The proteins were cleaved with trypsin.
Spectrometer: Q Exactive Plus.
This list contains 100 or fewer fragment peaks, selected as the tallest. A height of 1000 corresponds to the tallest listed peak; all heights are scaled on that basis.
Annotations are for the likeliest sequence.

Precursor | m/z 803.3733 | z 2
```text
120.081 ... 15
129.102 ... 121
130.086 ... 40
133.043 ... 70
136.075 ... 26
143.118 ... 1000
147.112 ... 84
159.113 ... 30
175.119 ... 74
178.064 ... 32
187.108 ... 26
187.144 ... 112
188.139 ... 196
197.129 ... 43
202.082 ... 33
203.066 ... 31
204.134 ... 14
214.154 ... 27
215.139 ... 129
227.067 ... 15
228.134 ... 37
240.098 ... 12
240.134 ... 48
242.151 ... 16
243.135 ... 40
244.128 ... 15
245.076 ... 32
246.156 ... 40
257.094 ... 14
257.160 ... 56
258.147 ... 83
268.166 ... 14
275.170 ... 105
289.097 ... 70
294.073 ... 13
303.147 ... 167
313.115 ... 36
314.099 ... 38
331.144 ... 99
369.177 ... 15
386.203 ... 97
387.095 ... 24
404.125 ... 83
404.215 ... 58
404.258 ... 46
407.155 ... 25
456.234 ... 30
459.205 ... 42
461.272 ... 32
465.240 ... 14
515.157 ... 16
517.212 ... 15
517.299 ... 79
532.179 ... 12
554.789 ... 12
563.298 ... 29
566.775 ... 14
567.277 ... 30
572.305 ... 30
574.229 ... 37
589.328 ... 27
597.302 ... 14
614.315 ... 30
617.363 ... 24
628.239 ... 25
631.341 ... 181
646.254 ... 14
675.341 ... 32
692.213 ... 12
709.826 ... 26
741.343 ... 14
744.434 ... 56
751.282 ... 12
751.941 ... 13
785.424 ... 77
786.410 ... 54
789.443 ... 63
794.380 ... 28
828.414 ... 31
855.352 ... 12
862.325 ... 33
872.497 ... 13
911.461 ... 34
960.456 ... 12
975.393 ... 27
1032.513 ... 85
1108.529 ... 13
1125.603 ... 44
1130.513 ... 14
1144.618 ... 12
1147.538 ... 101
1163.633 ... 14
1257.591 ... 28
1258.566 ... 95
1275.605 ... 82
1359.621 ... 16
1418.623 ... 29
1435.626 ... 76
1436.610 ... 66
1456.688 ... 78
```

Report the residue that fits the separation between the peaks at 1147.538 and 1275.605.
The gap comes to 128.067. The residue that fits is glutamine (Q), residue mass 128.059.

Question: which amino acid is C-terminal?
K, lysine.

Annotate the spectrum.
y1-18	129.10
y1-17	130.09
immonium C(cam)	133.04
a1	143.12
y1	147.11
internal QI-28	214.15
internal LE-28	215.14
internal IN	228.13
internal QI	242.15
internal LE	243.14
y2-18	257.16
y2-17	258.15
y2	275.17
internal C[+57.0215]Q	289.10
a2	303.15
b2	331.14
y3-18	386.20
internal C[+57.0215]QD	404.13
y3	404.22
b3	459.21
y4	517.30
internal QDC[+57.0215]Q	532.18
b4	574.23
y5-17	614.32
y5	631.34
y6	744.43
precursor-18^2	794.38
b6	862.33
y7	872.50
b7	975.39
y8	1032.51
y9-17	1130.51
y9	1147.54
y10-18	1257.59
y10-17	1258.57
y10	1275.61
y11-17	1418.62
y11	1435.63

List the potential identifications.
[+57.0215]-IC[+57.0215]QDC[+57.0215]QINLEQK
Estimated confidence: good
Other possibilities: none

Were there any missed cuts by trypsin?
It has none.

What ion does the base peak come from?
The signal at m/z 143.118 is annotated a1: the first residue (I), charge 1+, minus CO.

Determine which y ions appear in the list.
y1, y2, y3, y4, y5, y6, y7, y8, y9, y10 and y11.

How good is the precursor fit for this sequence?
m/z calculated: 803.3716. Resulting error: +2.1 ppm.